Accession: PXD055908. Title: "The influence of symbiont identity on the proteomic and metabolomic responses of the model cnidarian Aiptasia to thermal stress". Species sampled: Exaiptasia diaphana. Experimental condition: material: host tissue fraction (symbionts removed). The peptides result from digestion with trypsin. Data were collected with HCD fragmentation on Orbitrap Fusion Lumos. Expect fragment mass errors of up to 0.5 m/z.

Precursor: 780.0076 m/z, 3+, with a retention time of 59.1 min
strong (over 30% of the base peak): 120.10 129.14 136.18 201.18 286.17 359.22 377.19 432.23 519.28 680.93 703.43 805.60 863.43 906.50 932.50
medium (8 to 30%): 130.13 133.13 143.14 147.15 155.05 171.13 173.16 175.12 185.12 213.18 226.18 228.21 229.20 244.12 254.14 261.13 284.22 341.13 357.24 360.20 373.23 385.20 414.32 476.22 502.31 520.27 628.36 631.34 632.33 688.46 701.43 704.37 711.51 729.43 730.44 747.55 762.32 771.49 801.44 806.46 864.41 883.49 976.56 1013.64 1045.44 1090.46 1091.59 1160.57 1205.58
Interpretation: ESC[+57.0215]VPGVPSGYDNLC[+57.0215]ALC[+57.0215]PDK (secure)
Chemical formula: C97H152N26O35S3
Calculated mass: 2337.0076 Da
Explained intensity: 39%
Cleavages seen: 13 of 20
Residues whose order the peaks leave open: E1-C3, G6-V7, P8-Y11, P19-D20
Ions assigned: 129.14 y(1)-H2O | 136.18 immonium Y | 147.15 y(1) | 359.22 y(3) | 360.20 y(3) isotope | 377.19 b(3) | 432.23 y(7)^2+ | 476.22 b(4) | 519.28 y(4) | 632.33 y(5) | 703.43 y(6) | 729.43 b(7) or b(14)-H2O^2+ | 805.60 y(14)^2+ | 863.43 y(7) | 864.41 y(7) isotope | 883.49 y(16)^2+ | 976.56 y(8) | 1090.46 y(9) | 1205.58 y(10)